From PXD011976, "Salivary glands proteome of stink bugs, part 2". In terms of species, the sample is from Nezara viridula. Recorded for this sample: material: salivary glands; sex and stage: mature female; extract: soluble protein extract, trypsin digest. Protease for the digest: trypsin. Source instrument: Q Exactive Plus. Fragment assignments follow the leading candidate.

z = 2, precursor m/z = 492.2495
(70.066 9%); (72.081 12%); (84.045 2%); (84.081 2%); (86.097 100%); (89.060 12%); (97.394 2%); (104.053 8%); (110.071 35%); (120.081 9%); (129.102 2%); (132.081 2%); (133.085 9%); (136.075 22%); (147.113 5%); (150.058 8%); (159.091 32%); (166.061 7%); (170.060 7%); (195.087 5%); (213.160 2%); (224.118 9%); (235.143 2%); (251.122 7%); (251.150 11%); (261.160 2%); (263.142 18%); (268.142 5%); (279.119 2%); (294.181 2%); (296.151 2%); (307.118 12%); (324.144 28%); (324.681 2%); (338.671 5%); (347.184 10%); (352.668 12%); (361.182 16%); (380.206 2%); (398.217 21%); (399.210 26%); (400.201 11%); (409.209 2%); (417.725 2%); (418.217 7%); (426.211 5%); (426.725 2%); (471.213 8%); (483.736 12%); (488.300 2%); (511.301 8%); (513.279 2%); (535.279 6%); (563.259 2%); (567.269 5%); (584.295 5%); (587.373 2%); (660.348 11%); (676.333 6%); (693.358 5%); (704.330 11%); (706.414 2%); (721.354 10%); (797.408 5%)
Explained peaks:
y_1 150.058
y_2 263.142
y_3 400.201
y_4 513.279
y_5 660.348
y_6 797.408
y_6 2+ 399.210
b_2 324.144
b_3 471.213
b_4 584.295
b_5 721.354
b_5 2+ 361.182
b_6 2+ 417.725
a_2 296.151
a_5 693.358
parent-NH3 2+ 483.736
internal-LH 251.150
internal-FL 261.160
internal-HFL 398.217
internal-FLHL 511.301
internal-HFLH 535.279
imm. L/I 86.097
imm. M 104.053
imm. H 110.071
imm. F 120.081
imm. W 159.091
Top hit: WHFLHLM
Posterior probability: 99%
Error: -0.3 ppm | Protein's organism: Nezara viridula | Measured neutral mass: 982.484 Da | Order not shown by the fragments: none